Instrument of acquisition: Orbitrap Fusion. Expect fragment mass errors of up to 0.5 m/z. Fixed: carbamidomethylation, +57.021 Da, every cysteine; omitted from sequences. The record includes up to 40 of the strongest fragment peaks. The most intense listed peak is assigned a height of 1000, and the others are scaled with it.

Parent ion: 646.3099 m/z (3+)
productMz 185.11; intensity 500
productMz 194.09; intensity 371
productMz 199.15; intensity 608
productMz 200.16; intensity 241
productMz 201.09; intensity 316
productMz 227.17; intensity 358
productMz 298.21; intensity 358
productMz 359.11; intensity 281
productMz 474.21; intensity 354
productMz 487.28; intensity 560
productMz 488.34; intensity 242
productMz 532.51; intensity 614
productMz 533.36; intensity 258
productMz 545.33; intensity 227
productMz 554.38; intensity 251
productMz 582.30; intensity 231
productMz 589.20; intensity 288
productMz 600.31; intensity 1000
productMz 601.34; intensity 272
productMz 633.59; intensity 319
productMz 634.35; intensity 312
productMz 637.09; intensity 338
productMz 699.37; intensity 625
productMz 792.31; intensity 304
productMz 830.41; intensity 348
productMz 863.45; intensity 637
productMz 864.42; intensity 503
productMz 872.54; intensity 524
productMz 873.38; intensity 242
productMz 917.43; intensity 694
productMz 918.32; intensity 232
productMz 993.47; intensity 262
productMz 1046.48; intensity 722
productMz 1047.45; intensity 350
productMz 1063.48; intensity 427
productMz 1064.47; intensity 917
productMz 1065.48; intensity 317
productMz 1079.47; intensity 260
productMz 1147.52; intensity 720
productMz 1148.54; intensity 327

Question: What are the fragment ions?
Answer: y1 at 185.11, y3 at 359.11, y4 at 487.28, y5 at 600.31, y6 at 699.37, y7 at 830.41, y8 at 917.43, y9 at 1046.48, y10 at 1147.52, y15++ at 872.54, b2 at 194.09, b10++ at 554.38, y5-H2O at 582.30, b10-H2O++ at 545.33, a10 at 1079.47, y4 iso1 at 488.34, y5 iso1 at 601.34, y8 iso1 at 918.32, y9 iso1 at 1047.45, y10 iso1 at 1148.54

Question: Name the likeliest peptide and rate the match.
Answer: GK[+8.0142]DESQHTESMVLQSSR[+10.0083] (very high)

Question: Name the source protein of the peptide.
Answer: mRNA export factor GLE1 (GLE1, Q53GS7), residues 108 to 124.

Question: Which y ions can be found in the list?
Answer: y1, y3, y4, y5, y6, y7, y8, y9, y10 and y15.